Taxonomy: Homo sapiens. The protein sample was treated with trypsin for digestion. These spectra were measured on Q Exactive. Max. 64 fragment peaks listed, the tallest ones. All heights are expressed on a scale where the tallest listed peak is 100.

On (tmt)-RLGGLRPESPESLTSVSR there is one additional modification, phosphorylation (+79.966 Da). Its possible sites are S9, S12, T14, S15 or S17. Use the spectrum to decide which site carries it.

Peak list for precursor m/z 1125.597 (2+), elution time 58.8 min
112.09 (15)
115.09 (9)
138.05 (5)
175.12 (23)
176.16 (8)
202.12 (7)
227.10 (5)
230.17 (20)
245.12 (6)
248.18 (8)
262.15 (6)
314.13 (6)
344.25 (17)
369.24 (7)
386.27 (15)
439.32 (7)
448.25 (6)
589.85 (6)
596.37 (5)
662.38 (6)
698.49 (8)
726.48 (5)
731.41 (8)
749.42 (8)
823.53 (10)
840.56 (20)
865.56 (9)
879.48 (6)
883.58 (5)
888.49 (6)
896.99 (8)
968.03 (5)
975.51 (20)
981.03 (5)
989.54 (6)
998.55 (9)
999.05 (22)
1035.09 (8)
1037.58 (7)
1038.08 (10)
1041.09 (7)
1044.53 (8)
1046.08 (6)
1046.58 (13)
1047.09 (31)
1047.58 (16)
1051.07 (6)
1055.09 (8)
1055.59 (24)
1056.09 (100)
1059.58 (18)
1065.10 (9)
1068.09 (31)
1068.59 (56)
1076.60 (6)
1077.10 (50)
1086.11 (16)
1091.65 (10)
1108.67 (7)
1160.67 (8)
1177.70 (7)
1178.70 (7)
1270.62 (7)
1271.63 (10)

Fits S9, not S12: y7 at 749.42 and y9 at 975.51. Looking at y6 at 662.38, y7 at 749.42 and y9 at 975.51, the match is with S9, not with T14. Take y6 at 662.38, y7 at 749.42 and y9 at 975.51: this evidence fits S9 and not S15. Assigned site S9: (tmt)-RLGGLRPES(ph)PESLTSVSR.

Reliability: 98%
Peaks accounted for: R-17 immonium 112.09 | y1 175.12 | tag ion 230.17 | y2-17 245.12 | y2 262.15 | internal PES 314.13 | b1 386.27 | y4 448.25 | b4-17 596.37 | y6 662.38 | a5 698.49 | b5 726.48 | y7-18 731.41 | y7 749.42 | b6-17 865.56 | y9 975.51 | b17-98^2 989.54 | y10-98 1044.53 | precursor-98^2 1076.60 | b8-17 1091.65 | b8 1108.67 | b9-98 1177.70 | b9-98 13C 1178.70 | y12-98 1270.62